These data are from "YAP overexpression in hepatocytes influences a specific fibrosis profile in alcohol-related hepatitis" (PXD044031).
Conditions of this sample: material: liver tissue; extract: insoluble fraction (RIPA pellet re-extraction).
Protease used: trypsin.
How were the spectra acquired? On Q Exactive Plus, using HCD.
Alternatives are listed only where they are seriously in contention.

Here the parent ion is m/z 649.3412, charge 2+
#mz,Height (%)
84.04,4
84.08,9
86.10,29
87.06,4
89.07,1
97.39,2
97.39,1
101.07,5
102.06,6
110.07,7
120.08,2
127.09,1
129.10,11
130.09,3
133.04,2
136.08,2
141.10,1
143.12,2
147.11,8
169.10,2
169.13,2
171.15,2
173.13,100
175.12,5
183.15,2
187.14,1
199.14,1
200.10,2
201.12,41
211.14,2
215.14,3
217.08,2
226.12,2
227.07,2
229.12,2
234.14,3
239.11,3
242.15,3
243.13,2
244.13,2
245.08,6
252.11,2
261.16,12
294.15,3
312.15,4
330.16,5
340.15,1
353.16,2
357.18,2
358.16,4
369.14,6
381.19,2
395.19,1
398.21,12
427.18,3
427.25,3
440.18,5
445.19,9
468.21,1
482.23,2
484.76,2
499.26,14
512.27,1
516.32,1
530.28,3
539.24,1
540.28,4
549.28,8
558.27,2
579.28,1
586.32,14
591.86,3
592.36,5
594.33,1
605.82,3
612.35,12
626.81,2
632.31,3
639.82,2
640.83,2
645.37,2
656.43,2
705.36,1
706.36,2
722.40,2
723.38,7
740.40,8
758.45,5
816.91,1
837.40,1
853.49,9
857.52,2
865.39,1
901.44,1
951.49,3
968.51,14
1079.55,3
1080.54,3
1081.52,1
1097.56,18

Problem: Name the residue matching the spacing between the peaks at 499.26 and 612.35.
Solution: Between the peaks lies a gap of 113.09, matching leucine or isoleucine (L/I), for which the residue mass is 113.08.

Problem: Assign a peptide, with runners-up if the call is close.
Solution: SLEDLQLTHNK
Match probability: 99%
Other contenders: none in contention

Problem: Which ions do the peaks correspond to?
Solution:
- 84.04: imm(E-H2O)
- 84.08: imm(K-NH3)
- 86.10: imm(L/I)
- 87.06: imm(N)
- 101.07: imm(Q)
- 102.06: imm(E)
- 110.07: imm(H)
- 129.10: y1-H2O
- 130.09: y1-NH3
- 147.11: y1
- 173.13: a2
- 187.14: int LT-CO
- 201.12: b2
- 215.14: int LT
- 217.08: int ED-CO
- 227.07: int ED-H2O
- 229.12: int DL
- 239.11: int TH
- 242.15: int LQ
- 243.13: int LE
- 244.13: y2-NH3
- 245.08: int ED
- 252.11: int HN
- 261.16: y2
- 312.15: b3-H2O
- 330.16: b3
- 340.15: int LED-H2O
- 353.16: int THN
- 357.18: int DLQ
- 358.16: int LED
- 381.19: y3-NH3
- 398.21: y3
- 427.18: b4-H2O
- 427.25: y7^2+
- 445.19: b4
- 482.23: y4-NH3
- 484.76: y8^2+
- 499.26: y4
- 530.28: a5
- 540.28: y9-H2O^2+
- 549.28: y9^2+
- 558.27: b5
- 594.33: y5-H2O
- 605.82: y10^2+
- 612.35: y5
- 640.83: prec-NH3^2+
- 722.40: y6-H2O
- 723.38: y6-NH3
- 740.40: y6
- 853.49: y7
- 951.49: y8-NH3
- 968.51: y8
- 1079.55: y9-H2O
- 1080.54: y9-NH3
- 1097.56: y9